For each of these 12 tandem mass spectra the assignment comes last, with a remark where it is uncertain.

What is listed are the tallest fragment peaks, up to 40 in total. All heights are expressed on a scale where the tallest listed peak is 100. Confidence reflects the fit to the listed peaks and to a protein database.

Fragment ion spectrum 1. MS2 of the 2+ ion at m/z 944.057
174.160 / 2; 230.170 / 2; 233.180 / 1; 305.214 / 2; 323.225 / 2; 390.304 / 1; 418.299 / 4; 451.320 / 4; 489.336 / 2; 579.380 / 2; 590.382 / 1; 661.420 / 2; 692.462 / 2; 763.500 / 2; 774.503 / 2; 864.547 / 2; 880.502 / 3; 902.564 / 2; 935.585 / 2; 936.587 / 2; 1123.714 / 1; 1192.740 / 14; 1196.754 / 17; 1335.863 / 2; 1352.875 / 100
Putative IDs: unassigned

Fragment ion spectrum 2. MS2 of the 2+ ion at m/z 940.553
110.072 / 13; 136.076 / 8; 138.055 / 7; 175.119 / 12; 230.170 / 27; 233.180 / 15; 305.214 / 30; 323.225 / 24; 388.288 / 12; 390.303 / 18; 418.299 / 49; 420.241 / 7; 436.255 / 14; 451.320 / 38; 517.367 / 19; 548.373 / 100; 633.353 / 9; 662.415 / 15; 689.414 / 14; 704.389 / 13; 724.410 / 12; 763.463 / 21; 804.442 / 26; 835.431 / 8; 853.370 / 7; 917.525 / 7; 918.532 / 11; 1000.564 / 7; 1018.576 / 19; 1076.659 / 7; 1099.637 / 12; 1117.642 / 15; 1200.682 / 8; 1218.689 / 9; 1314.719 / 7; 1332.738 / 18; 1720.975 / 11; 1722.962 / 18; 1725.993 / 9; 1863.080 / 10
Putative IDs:
- [TMTpro]-LEELQISTNPK[TMTpro]: very low, 30%
- [TMTpro]-LEELQITSNPK[TMTpro]: very low, 30%
- [TMTpro]-LEEQLITSNPK[TMTpro]: very low, 10%
- another sequence or form: very low, 30%
Fragment matches (top candidate): y1 +K[TMTpro] at 451.320; y2 +P at 548.373; y3 +N at 662.415; y4 +T at 763.463; b1 +[TMTpro]-L at 418.299; b5 at 917.525; b7 +IS at 1117.642; b8 +T at 1218.689; b9 +N at 1332.738; b7-H2O at 1099.637; b8-H2O at 1200.682; b9-H2O at 1314.719; a1 at 390.303; tag ion at 305.214

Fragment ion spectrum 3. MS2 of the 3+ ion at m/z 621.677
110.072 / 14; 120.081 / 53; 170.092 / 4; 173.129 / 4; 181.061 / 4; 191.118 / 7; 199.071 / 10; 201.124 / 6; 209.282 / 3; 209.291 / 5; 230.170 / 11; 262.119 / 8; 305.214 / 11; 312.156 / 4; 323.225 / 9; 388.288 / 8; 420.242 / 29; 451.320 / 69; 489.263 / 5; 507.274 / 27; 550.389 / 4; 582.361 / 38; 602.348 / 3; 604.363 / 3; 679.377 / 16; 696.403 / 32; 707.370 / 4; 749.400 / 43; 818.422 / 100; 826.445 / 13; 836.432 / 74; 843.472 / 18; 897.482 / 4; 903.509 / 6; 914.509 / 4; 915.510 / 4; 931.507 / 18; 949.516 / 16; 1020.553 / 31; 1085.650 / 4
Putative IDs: no reliable match

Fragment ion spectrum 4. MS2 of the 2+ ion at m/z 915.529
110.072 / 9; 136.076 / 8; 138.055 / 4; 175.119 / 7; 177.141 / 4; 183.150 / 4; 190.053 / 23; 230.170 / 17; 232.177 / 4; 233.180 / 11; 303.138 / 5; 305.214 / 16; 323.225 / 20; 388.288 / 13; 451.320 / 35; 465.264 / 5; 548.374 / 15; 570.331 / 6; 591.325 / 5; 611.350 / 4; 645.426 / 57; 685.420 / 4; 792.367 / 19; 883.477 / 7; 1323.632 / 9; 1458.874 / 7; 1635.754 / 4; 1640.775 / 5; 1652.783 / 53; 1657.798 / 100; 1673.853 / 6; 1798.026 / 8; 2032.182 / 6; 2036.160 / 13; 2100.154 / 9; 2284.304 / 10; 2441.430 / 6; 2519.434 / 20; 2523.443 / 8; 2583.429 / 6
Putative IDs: no peptide assigned

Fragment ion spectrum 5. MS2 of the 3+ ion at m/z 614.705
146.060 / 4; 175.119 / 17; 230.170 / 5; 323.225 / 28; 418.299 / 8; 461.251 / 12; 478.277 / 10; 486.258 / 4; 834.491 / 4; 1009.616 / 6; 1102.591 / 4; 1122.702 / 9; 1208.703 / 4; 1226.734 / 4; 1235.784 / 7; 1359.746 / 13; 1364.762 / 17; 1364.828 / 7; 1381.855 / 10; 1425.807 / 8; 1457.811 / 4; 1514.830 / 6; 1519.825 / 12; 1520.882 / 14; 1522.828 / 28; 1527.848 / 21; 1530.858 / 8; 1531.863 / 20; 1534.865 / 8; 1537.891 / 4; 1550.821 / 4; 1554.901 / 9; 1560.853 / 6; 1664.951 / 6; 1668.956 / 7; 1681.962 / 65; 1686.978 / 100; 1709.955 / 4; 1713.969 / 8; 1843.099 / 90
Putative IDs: no confident match

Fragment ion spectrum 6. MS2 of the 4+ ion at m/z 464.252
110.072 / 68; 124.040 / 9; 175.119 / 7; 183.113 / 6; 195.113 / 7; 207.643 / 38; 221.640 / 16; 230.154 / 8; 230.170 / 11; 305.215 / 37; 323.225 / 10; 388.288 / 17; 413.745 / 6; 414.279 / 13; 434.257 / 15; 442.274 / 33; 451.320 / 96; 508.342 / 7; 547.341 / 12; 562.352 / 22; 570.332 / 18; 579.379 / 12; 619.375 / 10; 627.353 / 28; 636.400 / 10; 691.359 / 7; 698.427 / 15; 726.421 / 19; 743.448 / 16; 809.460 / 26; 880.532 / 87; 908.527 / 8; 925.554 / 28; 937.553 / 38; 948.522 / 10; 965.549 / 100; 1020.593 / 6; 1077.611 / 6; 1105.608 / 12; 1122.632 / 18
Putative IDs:
- [TMTpro]-HGM[Oxidation]M[Oxidation]ALGPSGAGK[TMTpro]: moderate, 65%
- another sequence or form: very low, 35%
Fragment matches: y1 +K[TMTpro] at 451.320; y2 +G at 508.342; y3 +A at 579.379; y4 +G at 636.400; b1 +[TMTpro]-H at 442.274; b1++ at 221.640; y3-NH3 at 562.352; y4-NH3 at 619.375; a1 at 414.279; imm H at 110.072; tag ion at 305.215

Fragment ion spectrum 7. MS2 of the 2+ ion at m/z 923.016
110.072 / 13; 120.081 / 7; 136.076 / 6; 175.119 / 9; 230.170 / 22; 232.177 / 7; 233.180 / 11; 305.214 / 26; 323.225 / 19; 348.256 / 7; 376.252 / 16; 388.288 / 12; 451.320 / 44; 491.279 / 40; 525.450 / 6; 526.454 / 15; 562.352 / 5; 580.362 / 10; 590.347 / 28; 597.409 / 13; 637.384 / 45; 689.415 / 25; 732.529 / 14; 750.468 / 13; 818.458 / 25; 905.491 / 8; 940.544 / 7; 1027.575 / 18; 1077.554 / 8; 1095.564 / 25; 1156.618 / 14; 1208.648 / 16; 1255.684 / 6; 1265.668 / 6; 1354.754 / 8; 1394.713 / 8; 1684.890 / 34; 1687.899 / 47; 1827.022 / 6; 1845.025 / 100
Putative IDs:
- [TMTpro]-DLGM[Oxidation]GTSLIGEK[TMTpro]: very low, 35%
- another sequence or form: moderate, 65%
Fragment matches: y1 +K[TMTpro] at 451.320; y2 +E at 580.362; y3 +G at 637.384; y4 +I at 750.468; y9 at 1255.684; b3 +[TMTpro]-DLG at 590.347; b8 at 1095.564; b9 +I at 1208.648; b10 +G at 1265.668; b11 +E at 1394.713; b8-H2O at 1077.554; a3 at 562.352; prec at 1845.025; tag ion at 305.214

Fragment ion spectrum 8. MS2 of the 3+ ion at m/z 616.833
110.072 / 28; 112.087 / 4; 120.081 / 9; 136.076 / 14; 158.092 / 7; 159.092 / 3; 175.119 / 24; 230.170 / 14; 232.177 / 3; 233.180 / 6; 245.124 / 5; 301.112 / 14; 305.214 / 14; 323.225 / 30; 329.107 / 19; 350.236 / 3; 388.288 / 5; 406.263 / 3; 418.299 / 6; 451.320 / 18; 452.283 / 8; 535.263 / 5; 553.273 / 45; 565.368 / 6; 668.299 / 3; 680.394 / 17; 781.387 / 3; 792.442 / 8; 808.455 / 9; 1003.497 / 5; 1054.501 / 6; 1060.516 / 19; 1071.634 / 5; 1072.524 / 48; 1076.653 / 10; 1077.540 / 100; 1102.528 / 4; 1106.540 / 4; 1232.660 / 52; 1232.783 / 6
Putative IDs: unknown

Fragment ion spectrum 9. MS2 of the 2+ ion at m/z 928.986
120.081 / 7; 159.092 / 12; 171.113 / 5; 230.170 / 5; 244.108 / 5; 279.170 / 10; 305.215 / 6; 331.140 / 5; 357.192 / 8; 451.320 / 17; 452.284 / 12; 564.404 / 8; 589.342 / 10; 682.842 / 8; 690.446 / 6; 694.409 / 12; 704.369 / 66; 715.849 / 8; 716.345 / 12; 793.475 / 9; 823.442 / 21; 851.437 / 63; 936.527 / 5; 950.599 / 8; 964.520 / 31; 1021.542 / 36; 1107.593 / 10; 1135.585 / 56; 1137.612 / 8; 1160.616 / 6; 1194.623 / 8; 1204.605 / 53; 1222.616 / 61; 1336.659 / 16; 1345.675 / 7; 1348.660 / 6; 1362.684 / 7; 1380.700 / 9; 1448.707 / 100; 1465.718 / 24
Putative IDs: no peptide assigned

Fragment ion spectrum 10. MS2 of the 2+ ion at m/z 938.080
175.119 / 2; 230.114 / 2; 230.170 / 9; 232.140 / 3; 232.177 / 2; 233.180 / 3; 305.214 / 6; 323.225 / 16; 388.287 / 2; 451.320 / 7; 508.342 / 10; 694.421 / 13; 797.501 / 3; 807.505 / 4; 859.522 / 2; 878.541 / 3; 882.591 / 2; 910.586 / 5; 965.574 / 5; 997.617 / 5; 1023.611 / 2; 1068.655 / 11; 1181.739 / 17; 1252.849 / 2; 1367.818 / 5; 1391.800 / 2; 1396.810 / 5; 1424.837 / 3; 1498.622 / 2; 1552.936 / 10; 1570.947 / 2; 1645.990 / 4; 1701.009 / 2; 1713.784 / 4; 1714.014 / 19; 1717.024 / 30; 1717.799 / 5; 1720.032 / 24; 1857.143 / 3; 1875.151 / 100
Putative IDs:
- [TMTpro]-M[Oxidation]K[TMTpro]ALAVEGK[TMTpro]: low, 40%
- another sequence or form: low, 60%
Fragment matches: y1 +K[TMTpro] at 451.320; y2 +G at 508.342; b4 at 1068.655; b7 +AVE at 1367.818; b8 +G at 1424.837; prec at 1875.151; tag ion at 305.214

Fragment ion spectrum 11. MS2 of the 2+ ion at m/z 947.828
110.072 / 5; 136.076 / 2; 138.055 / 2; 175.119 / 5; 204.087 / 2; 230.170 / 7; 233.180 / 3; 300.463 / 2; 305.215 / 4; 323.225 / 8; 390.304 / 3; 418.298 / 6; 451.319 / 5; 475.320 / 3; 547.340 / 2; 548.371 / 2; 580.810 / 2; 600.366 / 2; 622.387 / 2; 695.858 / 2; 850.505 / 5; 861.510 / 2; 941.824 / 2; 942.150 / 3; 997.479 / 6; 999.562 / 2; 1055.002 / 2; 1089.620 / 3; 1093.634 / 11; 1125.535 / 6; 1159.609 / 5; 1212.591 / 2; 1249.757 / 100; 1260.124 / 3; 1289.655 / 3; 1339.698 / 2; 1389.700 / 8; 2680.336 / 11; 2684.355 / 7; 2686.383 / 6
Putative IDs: no peptide assigned

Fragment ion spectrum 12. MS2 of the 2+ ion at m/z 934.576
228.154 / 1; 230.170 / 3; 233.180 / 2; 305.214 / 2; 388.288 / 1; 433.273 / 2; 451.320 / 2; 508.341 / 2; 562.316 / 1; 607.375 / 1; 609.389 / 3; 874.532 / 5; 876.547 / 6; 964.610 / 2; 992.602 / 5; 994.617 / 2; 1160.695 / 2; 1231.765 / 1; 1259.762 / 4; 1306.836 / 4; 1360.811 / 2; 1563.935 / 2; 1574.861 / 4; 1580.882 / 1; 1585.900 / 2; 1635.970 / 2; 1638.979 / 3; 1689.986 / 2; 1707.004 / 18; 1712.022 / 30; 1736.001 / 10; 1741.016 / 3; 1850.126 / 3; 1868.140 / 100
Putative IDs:
- [TMTpro]-AEK[TMTpro]GAPPTGK[TMTpro]: moderate, 75%
- another sequence or form: very low, 25%
Fragment matches: y1 +K[TMTpro] at 451.320; y2 +G at 508.341; y3 +T at 609.389; y6 +APP at 874.532; b4 at 994.617; b7 +APP at 1259.762; b8 +T at 1360.811; a7 at 1231.765; prec at 1868.140; tag ion at 305.214

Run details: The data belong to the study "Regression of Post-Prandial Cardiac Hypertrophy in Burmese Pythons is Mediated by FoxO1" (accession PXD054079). The material is from Python bivittatus. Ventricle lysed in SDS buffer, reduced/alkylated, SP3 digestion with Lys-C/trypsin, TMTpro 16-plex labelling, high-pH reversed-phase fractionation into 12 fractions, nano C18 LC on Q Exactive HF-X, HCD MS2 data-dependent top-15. Proteolysis was carried out with trypsin. These spectra were measured on Q Exactive HF-X. Fragment peaks have been charge-reduced to 1+ wherever their charge could be determined.